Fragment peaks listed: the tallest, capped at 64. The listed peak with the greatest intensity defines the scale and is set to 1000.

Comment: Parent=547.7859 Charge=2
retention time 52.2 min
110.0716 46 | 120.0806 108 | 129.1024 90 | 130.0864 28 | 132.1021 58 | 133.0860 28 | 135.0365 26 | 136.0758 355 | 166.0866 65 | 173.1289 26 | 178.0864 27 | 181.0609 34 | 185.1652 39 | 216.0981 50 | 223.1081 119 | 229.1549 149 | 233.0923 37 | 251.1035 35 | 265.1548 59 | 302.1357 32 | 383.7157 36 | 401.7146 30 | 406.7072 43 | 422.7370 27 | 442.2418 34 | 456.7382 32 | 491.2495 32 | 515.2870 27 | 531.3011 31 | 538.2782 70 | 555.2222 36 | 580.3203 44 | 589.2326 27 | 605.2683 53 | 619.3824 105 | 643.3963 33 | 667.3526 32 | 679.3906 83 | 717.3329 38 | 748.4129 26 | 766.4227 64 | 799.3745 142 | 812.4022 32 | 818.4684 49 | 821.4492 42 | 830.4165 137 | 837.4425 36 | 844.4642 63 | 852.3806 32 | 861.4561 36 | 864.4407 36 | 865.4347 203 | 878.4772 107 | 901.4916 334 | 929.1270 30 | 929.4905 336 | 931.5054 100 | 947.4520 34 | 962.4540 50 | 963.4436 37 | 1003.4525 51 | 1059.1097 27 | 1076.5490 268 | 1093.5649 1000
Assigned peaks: y1 (166.09), y2 (265.15), y5 (643.40), y7 (844.46), y7^2 (422.74), y8 (931.51), b2 (251.10), b5 (589.23), b6 (717.33), b7 (830.42), b8 (929.49), b2-H2O (233.09), b7-H2O (812.40), b7-H2O^2 (406.71), b8-NH3^2 (456.74), a2 (223.11), a8 (901.49), imm(H) (110.07), imm(F) (120.08), imm(Y) (136.08)
What it could be:
1. YSSNHKLVF (very strong)
Modifications: none; Theoretical neutral mass: 1093.5556 Da; Precursor error: +1.5 ppm; Explained intensity: 37%; Bonds covered: 7 of 8; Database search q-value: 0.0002; Protein: DNA damage-binding protein 1 (DDB1, Q16531); Location: 660-668; Order not shown by the fragments: S3-N4

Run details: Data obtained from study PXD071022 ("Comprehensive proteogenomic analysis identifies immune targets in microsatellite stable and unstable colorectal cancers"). Derived from Homo sapiens. Conditions of this sample: material: primary tumor tissue (colon); clinical group: gastrointestinal stromal tumor; extract: HLA class I peptides (W6/32 immunoprecipitation). Take into account that no protease digestion was applied to these peptides. Data acquired on Orbitrap Ascend.